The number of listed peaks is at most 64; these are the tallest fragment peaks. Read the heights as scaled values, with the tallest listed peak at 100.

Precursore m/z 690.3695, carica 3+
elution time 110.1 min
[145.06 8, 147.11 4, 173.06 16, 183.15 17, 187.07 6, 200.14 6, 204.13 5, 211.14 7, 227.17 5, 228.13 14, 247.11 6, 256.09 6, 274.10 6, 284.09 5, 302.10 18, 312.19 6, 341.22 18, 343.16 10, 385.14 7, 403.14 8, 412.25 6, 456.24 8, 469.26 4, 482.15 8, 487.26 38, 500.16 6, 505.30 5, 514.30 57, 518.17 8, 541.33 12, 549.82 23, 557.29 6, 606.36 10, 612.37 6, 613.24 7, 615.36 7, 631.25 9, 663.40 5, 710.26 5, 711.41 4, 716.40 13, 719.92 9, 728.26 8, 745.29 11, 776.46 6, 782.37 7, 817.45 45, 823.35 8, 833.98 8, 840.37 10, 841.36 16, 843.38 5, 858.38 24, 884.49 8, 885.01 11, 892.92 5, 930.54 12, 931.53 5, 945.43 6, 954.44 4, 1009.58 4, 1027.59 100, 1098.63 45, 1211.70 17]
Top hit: N(deam)GETDLNLLAPITTKPWGK
Estimated confidence: very high, 98%
Modifications: deamidation on N1
Elemental formula: C93H149N23O30
Error: +1.3 ppm
Intensity explained: 89%
Cleavages seen: 16 of 18
Measured neutral mass: 2068.087 Da
Stretches of unproven order: N1-G2, P16-W17
Marked peaks:
145.06 a2
147.11 y1
173.06 b2
183.15 int. PI-CO
187.07 int. GE
200.14 int. LN-CO
204.13 y2
211.14 int. PI
227.17 int. LL
228.13 int. LN
274.10 a3
284.09 b3-H2O
302.10 b3
312.19 int. PIT
341.22 int. LNL
343.16 int. DLN
385.14 b4-H2O
403.14 b4
412.25 int. NLLA
456.24 int. DLNL
469.26 y4-H2O
487.26 y4
500.16 b5-H2O
505.30 y9-H2O(2+)
514.30 y9(2+)
518.17 b5
541.33 int. PITTK
549.82 y10(2+)
606.36 y11(2+)
613.24 b6-H2O
615.36 y5
631.25 b6
711.41 y13-NH3(2+)
716.40 y6
719.92 y13(2+)
728.26 b7-NH3
745.29 b7
776.46 y14(2+)
817.45 y7
833.98 y15(2+)
840.37 b8-H2O
841.36 b8-NH3
858.38 b8
884.49 y16(2+)
930.54 y8
954.44 b9-NH3
1009.58 y9-H2O
1027.59 y9
1098.63 y10
1211.70 y11

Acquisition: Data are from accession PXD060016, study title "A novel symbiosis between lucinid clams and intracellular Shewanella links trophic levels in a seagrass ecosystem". Sample conditions: organism: Loripes orbiculatus with symbionts (Candidatus Thiodiazotropha taylori, Shewanella sp.); material: gill tissue; setting: intertidal seagrass sediment. The digesting enzyme was trypsin. Acquisition details: instrument Q Exactive HF, fragmentation HCD.